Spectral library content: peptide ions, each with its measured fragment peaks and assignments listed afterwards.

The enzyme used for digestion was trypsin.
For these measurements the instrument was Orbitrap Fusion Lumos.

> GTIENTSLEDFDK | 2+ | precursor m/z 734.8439
129.102	49	y1-H2O
130.086	18	y1-NH3
131.081	11	a2
133.042	10	?
136.075	87	?
141.066	9	b2-H2O
147.112	30	y1
159.076	23	b2
171.113	8	?
173.128	9	SL-CO internal
175.119	29	?
185.164	8	?
187.144	22	TI-CO internal
197.128	12	TI-H2O internal
199.071	10	?
199.107	8	?
201.123	24	SL internal
215.139	40	TI internal
216.097	16	NT internal
226.082	8	EN-H2O internal
226.118	9	?
226.155	15	?
243.134	40	IE internal
244.092	12	EN internal
244.130	8	y2-H2O
244.165	8	a3
254.150	76	b3-H2O
262.140	36	y2
267.148	8	?
327.129	9	?
357.178	8	IEN internal
373.205	8	?
383.194	10	b4-H2O
392.240	8	?
409.208	48	y3
414.158	9	?
445.189	12	SLED internal
484.323	22	?
524.235	58	y4
527.244	8	?
585.370	15	?
635.268	19	y5-H2O
653.277	53	y5
660.293	8	?
686.419	18	?
766.362	39	y6
783.472	100	?
799.384	8	b8-NH3
817.387	13	?
835.379	9	y7-H2O
853.393	82	y7
918.407	9	?
936.430	9	y8-H2O
954.441	62	y8
964.447	8	?
980.453	9	?
1050.474	26	y9-H2O
1051.455	32	y9-NH3
1068.483	90	y9
1095.488	17	?
1162.503	13	?
1179.516	36	y10-H2O
1197.526	83	y10
1310.609	12	y11
Estimated probability: 99%